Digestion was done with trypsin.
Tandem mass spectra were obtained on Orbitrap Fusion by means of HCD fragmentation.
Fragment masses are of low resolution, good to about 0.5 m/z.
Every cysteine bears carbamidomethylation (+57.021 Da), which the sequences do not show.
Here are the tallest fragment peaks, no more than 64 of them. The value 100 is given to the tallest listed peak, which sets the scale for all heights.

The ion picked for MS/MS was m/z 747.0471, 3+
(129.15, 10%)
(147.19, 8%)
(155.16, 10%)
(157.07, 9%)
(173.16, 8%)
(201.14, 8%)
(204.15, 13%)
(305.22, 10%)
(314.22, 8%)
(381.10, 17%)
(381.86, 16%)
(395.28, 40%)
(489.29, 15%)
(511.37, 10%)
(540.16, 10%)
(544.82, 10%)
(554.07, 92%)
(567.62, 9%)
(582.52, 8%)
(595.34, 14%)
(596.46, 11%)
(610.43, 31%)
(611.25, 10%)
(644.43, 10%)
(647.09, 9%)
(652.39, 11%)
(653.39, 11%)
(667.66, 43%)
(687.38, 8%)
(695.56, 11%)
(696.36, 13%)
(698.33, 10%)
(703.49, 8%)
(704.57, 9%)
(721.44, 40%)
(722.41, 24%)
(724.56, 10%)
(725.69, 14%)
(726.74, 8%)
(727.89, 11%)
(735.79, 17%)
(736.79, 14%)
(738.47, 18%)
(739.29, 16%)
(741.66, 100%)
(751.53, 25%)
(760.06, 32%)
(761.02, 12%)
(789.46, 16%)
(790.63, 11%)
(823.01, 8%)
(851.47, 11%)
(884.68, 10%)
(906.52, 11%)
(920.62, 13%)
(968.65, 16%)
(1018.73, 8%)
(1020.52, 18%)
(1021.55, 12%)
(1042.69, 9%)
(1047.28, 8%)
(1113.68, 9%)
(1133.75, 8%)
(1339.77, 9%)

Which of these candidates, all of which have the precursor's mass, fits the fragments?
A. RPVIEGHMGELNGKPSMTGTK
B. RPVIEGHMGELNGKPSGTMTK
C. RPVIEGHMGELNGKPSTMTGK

It is C, RPVIEGHMGELNGKPSTMTGK.

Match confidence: confident, 99%
Peak labels:
ion	m/z
y1	147.19
y2	204.15
y3	305.22
y7	721.44
y9	906.52
y10	1020.52
y11	1133.75
y16^2+	823.01
b5	595.34
b6	652.39
b7	789.46
b7^2+	395.28
b8	920.62
b9^2+	489.29
b10^2+	554.07
b11^2+	610.43
b12^2+	667.66
b14^2+	760.06
b19^2+	1018.73
b20^2+	1047.28
b10-H2O^2+	544.82
a1 or y1-H2O	129.15
y7 iso1	722.41
y10 iso1	1021.55